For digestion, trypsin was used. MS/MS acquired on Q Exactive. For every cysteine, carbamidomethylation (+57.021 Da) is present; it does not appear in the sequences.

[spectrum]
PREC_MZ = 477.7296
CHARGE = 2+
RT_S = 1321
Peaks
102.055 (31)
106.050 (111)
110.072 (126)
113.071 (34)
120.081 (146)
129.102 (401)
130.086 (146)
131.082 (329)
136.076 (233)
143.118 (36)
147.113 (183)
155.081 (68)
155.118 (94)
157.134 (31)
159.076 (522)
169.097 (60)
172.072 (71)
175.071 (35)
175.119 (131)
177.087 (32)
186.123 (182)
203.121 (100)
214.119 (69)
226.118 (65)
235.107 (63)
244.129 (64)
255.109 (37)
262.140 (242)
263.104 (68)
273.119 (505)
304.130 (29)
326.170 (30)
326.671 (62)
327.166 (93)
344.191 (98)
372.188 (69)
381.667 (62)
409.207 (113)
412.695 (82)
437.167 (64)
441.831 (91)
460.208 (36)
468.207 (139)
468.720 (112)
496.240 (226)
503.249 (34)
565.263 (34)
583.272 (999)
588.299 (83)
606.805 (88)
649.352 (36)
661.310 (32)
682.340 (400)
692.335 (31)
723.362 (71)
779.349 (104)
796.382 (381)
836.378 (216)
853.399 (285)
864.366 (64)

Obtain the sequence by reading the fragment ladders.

From precursor m/z 477.7296 and charge 2+, the neutral mass comes to 953.445 Da.

y series, read from the C-terminus, beginning at water plus a proton (19.018):
y1 147.113: +128.095 = K
y2 262.140: +115.027 = D
y3 409.207: +147.067 = F
y4 496.240: +87.033 = S
y5 583.272: +87.032 = S
y6 682.340: +99.068 = V
y7 796.382: +114.042 = N
y8 853.399: +57.017 = G
What remains between the final y ion and the whole peptide (MH+)? 101.05 = T

The b ladder begins at 1.007 (a proton) and is read from the N-terminus:
b2 159.076: +158.069 = perhaps A + S, or G + T (order unknown)
b3 273.119: +114.043 = N
b4 372.188: +99.069 = V

The matching peptide is TGNVSSFDK; 953.445 Da is its calculated mass.

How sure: firm, 99%
Peaks accounted for: y(1) (147.113); y(2) (262.140); y(3) (409.207); y(4) (496.240); y(5) (583.272); y(6) (682.340); y(7) (796.382); y(8) (853.399); b(2) (159.076); b(3) (273.119); b(4) (372.188); y(1)-H2O (129.102); y(1)-NH3 (130.086); y(2)-H2O (244.129); y(5)-H2O (565.263); y(7)-NH3 (779.349); y(8)-NH3 (836.378); b(3)-H2O (255.109); a(2) (131.082); a(4) (344.191); prec-H2O 2+ (468.720); internal-GN (172.072); internal-SS (175.071); internal-NV-CO (186.123); internal-NV (214.119); internal-SF (235.107); internal-FD (263.104); internal-SSFD (437.167); Imm-F (120.081)